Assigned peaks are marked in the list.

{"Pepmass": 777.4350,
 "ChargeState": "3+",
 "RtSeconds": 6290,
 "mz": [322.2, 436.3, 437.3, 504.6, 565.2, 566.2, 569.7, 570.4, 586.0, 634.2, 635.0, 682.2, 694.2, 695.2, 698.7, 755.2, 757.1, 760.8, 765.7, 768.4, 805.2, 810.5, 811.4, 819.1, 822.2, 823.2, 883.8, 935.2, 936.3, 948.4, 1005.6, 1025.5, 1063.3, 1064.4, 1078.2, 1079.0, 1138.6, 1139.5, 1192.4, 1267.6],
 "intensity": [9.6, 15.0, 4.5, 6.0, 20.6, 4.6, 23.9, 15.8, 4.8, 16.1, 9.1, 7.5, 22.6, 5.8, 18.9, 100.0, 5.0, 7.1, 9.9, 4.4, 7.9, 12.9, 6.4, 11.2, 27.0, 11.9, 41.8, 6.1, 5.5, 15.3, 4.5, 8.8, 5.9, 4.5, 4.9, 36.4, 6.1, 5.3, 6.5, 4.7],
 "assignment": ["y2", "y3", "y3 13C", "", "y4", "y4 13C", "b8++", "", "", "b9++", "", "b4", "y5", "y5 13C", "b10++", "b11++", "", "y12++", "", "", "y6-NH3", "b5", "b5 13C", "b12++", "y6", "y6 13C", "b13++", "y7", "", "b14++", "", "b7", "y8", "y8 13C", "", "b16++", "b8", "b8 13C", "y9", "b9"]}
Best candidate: (tmt)-LLLLQSQLEQLQEENFR
Chance of being right: 99%
Mods: a TMT 6/10/11-plex tag on the N-terminus
Molecular formula: C101[13C]4H173N26[15N]O32
Precursor mass error: -0.5 ppm
Organism: Mus musculus
Residues whose order the peaks leave open: L1-L4, S6-Q7

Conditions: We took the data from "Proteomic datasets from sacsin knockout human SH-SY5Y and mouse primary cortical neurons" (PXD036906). Biological source: Mus musculus. Digestion was done with trypsin. The experiment used CID for fragmentation. Expect fragment mass errors of up to 0.5 m/z.